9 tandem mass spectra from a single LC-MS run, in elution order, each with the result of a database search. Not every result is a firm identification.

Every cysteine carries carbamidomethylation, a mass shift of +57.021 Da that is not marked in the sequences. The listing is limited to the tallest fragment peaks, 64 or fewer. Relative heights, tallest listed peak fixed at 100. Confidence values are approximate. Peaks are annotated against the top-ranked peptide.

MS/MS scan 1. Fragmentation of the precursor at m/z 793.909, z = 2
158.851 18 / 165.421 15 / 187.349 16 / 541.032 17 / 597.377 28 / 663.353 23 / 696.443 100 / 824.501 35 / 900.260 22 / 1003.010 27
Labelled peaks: b5 597.377; b6 696.443; b7 824.501; b13^2+ 663.353
Proposed sequence: VRELVVQAGNTGTQD
Chance of being right: 0.75

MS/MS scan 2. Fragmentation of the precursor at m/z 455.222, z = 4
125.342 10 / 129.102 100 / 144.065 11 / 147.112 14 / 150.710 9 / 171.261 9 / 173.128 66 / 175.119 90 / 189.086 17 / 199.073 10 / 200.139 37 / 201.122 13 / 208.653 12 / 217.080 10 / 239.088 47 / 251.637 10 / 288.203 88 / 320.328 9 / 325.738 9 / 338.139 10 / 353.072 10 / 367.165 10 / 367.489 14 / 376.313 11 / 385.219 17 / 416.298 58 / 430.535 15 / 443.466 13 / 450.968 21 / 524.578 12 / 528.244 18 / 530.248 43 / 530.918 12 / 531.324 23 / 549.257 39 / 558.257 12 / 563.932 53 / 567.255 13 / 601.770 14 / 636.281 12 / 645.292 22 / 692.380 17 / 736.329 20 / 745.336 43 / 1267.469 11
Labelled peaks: y1 175.119; y2 288.203; y3 416.298; y3^2+ 208.653; y4 531.324; y9^2+ 528.244; y11^2+ 645.292; y11^3+ 430.535; y13^2+ 745.336; y14^3+ 530.248; y15^3+ 563.932; y3-17^2+ 200.139; y13-18^2+ 736.329; prec-17^4+ 450.968; TV-28 internal 173.128; ES-28 internal 189.086; ES-18 internal 199.073; TV internal 201.122; ES internal 217.080
Proposed sequence: KTVAESFSQEAADKLR plus a calcium ion in place of two protons (+37.947 Da), site not determined
Chance of being right: 0.90
From protein: Triosephosphate isomerase (tpiA, P27876)

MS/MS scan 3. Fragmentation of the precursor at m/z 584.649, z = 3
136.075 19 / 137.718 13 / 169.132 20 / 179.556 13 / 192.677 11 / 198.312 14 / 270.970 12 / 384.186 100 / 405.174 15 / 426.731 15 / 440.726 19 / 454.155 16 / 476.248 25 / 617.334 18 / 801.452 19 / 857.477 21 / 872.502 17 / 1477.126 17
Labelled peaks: y5 617.334; y7 801.452; y8 872.502; b6^2+ 384.186; b7^2+ 440.726; b8^2+ 476.248
Proposed sequence: MRIN[+0.9840]HNIAALNTLNR
Chance of being right: 0.55
Next best: MRINHN[+0.9840]IAALNTLNR 0.30
Localization is not certain.
From protein: Flagellin (hag, P02968)

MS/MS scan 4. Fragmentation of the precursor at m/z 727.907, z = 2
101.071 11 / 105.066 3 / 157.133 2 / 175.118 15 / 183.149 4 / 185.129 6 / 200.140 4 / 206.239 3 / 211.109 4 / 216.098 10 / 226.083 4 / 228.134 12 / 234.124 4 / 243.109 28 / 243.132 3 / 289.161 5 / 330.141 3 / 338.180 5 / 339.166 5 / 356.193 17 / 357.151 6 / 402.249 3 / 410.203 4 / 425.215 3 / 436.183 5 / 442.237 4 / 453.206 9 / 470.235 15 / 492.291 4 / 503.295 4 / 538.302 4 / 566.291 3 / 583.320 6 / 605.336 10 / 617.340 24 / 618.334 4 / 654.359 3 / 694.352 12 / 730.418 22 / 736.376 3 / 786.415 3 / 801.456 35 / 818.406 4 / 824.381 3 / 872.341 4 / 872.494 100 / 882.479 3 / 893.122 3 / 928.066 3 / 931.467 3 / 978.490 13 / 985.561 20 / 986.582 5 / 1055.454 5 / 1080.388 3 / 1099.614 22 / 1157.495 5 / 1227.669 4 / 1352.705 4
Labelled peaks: y1 175.118; y2 289.161; y3 402.249; y4 503.295; y5 617.340; y6 730.418; y7 801.456; y8 872.494; y10 1099.614; y11 1227.669; b2 228.134; b3 356.193; b4 470.235; b5 583.320; b6 654.359; y11-18^2+ 605.336; b2-17 211.109; b3-18 338.180; b3-17 339.166; b4-17 453.206; b5-17 566.291; a2 200.140; a4 442.237; IA-28 internal 157.133; IA internal 185.129; NT internal 216.098; NQ internal 243.109; NQN internal 357.151; imm(Q) 101.071
Proposed sequence: INQNIAALNTLNR
Chance of being right: 0.75

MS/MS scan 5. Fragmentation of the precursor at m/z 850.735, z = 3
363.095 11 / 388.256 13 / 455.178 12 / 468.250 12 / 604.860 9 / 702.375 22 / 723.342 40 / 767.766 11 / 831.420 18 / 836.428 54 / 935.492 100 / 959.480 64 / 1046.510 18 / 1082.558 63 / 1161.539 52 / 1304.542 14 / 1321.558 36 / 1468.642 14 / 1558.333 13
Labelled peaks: y4 388.256; y7 702.375; y8 831.420; y10 959.480; y11 1046.510; y12 1161.539; y13 1321.558; y14 1468.642; b8 723.342; b9 836.428; b10 935.492; b10^2+ 468.250; b11 1082.558; y13-17 1304.542; CN[+0.9840]S internal 363.095; FFC internal 455.178
Proposed sequence: LAAHSAGDLVFFCN[+0.9840]SGAEANEGAIK
Chance of being right: 0.90
Modifications: deamidation on N14; Cleavages seen: 11 of 24; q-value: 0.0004; From protein: Acetylornithine aminotransferase (argD, P36839)

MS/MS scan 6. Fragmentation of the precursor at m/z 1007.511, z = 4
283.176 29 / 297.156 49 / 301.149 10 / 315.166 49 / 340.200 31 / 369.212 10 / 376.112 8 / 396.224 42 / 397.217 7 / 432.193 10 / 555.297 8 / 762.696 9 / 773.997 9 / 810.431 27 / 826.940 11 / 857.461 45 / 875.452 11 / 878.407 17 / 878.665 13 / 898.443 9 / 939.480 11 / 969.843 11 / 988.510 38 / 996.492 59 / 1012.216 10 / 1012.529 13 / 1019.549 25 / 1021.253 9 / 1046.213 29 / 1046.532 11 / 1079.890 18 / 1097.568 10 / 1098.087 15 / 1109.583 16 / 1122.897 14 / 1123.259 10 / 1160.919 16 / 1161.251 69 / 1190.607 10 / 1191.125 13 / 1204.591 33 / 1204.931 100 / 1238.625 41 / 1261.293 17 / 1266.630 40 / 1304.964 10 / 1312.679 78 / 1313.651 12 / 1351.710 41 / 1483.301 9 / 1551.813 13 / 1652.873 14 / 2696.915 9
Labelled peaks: y7 810.431; y8 939.480; y9 996.492; y10 1109.583; y10^2+ 555.297; y11 1238.625; y12 1351.710; y14 1551.813; y15 1652.873; y15^2+ 826.940; y19^2+ 1019.549; y21^2+ 1097.568; y23^2+ 1190.607; y25^2+ 1312.679; y25^3+ 875.452; y29^3+ 988.510; y30^3+ 1012.216; y34^3+ 1160.919; y35^3+ 1204.591; y37^3+ 1266.630; b3 315.166; b3-18 297.156; b4-18 396.224; PGK internal 283.176; NSV internal 301.149; GPGK internal 340.200; NSVM internal 432.193; y34^3+ iso1 1161.251; y35^3+ iso1 1204.931
Proposed sequence: INSVMDETTAGPGKPFGEGVNASLTSLLELGEKEGFTTK at M+2
Chance of being right: 0.90
Modifications: none; Cleavages seen: 18 of 38; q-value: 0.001; From protein: Putative dipeptidase YtjP (ytjP, O34944)

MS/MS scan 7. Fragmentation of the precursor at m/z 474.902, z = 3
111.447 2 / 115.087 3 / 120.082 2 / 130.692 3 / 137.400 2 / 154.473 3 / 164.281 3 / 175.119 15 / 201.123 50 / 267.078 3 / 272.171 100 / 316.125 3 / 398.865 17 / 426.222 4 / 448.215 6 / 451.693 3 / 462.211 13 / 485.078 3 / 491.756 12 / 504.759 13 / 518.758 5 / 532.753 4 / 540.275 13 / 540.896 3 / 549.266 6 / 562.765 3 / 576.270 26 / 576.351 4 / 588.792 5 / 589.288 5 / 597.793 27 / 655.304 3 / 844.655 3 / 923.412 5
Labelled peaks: y1 175.119; y2 272.171; y9^2+ 549.266; y10^2+ 597.793; y10^3+ 398.865; b8 923.412; y10-18^2+ 588.792; y10-17^2+ 589.288; a2 201.123; imm(F) 120.082
Proposed sequence: DLPDALFIIDPR plus a calcium ion in place of two protons (+37.947 Da), site not determined
Chance of being right: 0.30

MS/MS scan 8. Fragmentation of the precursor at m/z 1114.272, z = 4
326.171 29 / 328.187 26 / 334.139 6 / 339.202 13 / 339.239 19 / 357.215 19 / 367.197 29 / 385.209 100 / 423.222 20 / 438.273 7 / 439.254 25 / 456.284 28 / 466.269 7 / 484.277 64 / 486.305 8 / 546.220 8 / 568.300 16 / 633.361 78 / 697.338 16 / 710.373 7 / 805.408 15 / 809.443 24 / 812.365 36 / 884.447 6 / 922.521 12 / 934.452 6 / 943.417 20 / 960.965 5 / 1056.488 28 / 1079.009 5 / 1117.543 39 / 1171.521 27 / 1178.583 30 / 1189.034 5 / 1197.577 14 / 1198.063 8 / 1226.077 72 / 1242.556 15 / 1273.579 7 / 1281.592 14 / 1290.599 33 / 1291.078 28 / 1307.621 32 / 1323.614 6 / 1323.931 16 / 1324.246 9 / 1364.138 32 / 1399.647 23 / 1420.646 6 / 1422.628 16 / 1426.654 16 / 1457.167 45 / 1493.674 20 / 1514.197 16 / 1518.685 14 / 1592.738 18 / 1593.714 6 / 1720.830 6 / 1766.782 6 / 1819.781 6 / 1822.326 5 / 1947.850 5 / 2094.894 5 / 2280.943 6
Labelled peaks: y3 423.222; y5 633.361; y7 805.408; y8 934.452; y10 1178.583; y11 1307.621; y12 1422.628; y13 1493.674; y14 1592.738; y15 1720.830; y17^2+ 960.965; y20^2+ 1117.543; y21^2+ 1197.577; y22^2+ 1226.077; y23^2+ 1290.599; y24^2+ 1364.138; y25^2+ 1399.647; y26^2+ 1457.167; y32^2+ 1822.326; y35^3+ 1323.614; b4 385.209; b5 484.277; b7 710.373; b8 809.443; b9 922.521; b13 1426.654; y21-17^2+ 1189.034; y23-18^2+ 1281.592; b4-18 367.197; b5-18 466.269; a4 357.215; a5 456.284; EVP internal 326.171; VVE internal 328.187; DAF internal 334.139; PLK internal 339.239; PEVL internal 439.254; PLKF internal 486.305; PFEGD internal 546.220; PEVLE internal 568.300; PEVLEE internal 697.338
Proposed sequence: GVVEVPEVLEEDMIDAFEGCPTDSIKVADEPFEGDPLKFE at M+2
Chance of being right: 0.99
Modifications: only the fixed ones; Cleavages seen: 24 of 39; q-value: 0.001; From protein: Ferredoxin (fer, P50727)

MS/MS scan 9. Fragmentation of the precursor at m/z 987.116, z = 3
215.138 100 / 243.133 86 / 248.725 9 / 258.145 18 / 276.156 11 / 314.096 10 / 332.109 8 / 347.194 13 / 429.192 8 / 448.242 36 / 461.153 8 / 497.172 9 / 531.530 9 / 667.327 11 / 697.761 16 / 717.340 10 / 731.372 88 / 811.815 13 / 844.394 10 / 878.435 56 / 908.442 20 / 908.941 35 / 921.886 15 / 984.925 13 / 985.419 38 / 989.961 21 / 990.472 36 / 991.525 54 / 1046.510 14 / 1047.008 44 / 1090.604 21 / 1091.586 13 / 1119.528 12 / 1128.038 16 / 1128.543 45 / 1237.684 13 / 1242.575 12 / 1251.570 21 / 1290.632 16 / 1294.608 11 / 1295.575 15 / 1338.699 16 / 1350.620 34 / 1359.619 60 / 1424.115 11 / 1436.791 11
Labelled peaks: y2 276.156; y3 347.194; y4 448.242; y6 731.372; y7 878.435; y8 991.525; y9 1090.604; y10 1237.684; y11 1338.699; y15^2+ 908.442; y16^2+ 989.961; y17^2+ 1046.510; y18^2+ 1128.038; y21^2+ 1294.608; b2 243.133; y2-18 258.145; y18-17^2+ 1119.528; y20-17^2+ 1242.575; y22-17^2+ 1350.620; a2 215.138; ESD-18 internal 314.096; ESD internal 332.109; EESD internal 461.153; SDMY internal 497.172; y15^2+ iso1 908.941
Proposed sequence: IEESDMYLYPDLNTFVIFPWTAEK + a calcium ion in place of two protons (+37.947 Da) (site open)
Chance of being right: 0.90
From protein: Glutamine synthetase (glnA, P12425)

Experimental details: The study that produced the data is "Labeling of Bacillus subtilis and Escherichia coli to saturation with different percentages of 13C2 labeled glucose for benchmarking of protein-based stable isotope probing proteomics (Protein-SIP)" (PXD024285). The study's record names Escherichia coli and Bacillus subtilis subsp. subtilis 6051-HGW. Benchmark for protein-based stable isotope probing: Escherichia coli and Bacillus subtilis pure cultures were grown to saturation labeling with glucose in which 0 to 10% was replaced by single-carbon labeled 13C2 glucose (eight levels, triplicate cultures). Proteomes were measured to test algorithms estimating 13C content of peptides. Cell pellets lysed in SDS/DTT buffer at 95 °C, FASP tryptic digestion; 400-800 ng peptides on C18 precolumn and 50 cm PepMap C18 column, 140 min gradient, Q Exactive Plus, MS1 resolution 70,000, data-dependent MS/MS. The sample: strain: ATCC 6051; material: cells; medium: Bacillus minimal medium with glucose; treatment: glucose-2-13C labeling; dose: 0% 13C2 glucose (natural abundance). Enzymatic digestion was performed using trypsin. MS instrument: Q Exactive Plus | fragmentation: HCD.